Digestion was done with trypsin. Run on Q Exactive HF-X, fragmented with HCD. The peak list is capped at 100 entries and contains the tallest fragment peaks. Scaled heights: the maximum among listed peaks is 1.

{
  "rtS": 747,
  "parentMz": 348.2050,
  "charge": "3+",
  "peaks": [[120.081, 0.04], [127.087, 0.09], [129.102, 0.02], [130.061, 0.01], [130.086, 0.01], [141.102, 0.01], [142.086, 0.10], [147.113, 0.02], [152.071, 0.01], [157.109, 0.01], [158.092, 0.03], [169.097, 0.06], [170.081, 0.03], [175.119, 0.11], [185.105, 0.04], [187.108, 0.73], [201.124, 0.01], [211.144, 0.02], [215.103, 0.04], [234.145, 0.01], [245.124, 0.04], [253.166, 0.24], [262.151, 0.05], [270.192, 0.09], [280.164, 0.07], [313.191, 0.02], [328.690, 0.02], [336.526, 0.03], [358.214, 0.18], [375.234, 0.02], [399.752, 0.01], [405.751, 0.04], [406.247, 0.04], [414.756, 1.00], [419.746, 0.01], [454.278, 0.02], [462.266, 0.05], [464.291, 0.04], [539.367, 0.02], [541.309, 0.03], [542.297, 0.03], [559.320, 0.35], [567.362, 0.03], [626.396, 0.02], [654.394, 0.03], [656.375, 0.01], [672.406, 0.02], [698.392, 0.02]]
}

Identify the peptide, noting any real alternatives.
DVIRPSLSR
Reliability: almost certain

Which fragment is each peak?
m/z 157.109: y1-18
m/z 158.092: y1-17
m/z 175.119: y1
m/z 187.108: a2
m/z 201.124: SL internal
m/z 215.103: b2
m/z 245.124: y2-17
m/z 262.151: y2
m/z 270.192: IR internal
m/z 280.164: y5(2+)
m/z 358.214: y6(2+)
m/z 375.234: y3
m/z 405.751: y7-18(2+)
m/z 414.756: y7(2+)
m/z 454.278: IRPS internal
m/z 462.266: y4
m/z 464.291: y8(2+)
m/z 541.309: y5-18
m/z 542.297: y5-17
m/z 559.320: y5
m/z 698.392: y6-17

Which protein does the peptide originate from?
5-azacytidine-induced protein 2 (Azi2, Q9QYP6), residues 209 to 217.